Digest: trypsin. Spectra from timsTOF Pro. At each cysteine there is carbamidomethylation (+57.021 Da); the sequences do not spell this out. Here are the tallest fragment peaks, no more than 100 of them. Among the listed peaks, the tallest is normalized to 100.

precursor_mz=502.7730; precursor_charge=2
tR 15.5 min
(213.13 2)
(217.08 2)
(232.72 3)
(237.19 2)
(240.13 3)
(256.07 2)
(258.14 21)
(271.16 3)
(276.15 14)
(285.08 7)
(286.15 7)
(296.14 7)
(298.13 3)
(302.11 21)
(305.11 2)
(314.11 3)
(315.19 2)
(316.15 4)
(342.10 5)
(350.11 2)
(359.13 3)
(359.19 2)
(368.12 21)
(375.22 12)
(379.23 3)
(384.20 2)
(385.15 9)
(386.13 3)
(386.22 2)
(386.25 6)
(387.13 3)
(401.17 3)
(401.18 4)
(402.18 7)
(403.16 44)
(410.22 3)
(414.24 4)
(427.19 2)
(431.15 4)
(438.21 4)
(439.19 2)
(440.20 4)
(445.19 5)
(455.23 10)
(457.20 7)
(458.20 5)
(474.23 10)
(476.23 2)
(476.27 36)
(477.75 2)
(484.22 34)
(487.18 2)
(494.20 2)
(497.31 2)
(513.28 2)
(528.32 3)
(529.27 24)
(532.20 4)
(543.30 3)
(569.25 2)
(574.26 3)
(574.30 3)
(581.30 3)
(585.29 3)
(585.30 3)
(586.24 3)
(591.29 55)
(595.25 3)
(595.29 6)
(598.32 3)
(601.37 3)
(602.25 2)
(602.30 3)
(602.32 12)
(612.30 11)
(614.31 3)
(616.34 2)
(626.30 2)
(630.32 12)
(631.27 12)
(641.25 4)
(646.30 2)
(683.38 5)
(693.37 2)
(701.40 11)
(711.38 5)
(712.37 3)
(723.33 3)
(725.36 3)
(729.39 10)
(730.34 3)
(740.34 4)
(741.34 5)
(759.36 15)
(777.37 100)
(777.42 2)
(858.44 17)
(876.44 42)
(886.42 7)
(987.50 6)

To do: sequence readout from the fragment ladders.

In neutral form, the 2+ precursor at m/z 502.7730 has a mass of 1003.531 Da.

Reading the y ions from the C-terminus, with water plus a proton (19.018) as the start:
y2 276.15: +257.13 = a gap consistent with A + W, or E + K, or R + T
y3 375.22: +99.07 = V
y4 476.27: +101.05 = T
y5 591.29: +115.02 = D
y6 777.37: +186.08 = W
y7 876.44: +99.07 = V
MH+ - last y ion: 128.10 = K

Series: b; read from: N-terminus; start: a proton (1.007):
b 414.24: +413.23 = a gap (residues unknown)
b 529.27: +115.03 = D
b 630.32: +101.05 = T
b 729.39: +99.07 = V
b 858.44: +129.05 = E
Remainder from the last b ion to MH+ minus water: 128.09 = K

KVWDTVEK, calculated mass 1003.534 Da, is the peptide that was matched.

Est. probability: 0.99
Fragment annotation:
217.08 int DT
258.14 y(2)-H2O
276.15 y(2)
286.15 int VW
298.13 int DTV-H2O
302.11 int WD
316.15 int DTV
375.22 y(3)
385.15 int WDT-H2O
386.25 a(3)
401.18 int VWD
403.16 int WDT
414.24 b(3)
445.19 int DTVE
476.27 y(4)
529.27 b(4)
574.26 y(5)-NH3
591.29 y(5)
602.32 a(5)
612.30 b(5)-H2O
630.32 b(5)
701.40 a(6)
711.38 b(6)-H2O
712.37 b(6)-NH3
729.39 b(6)
759.36 y(6)-H2O
777.37 y(6)
858.44 b(7)
876.44 y(7)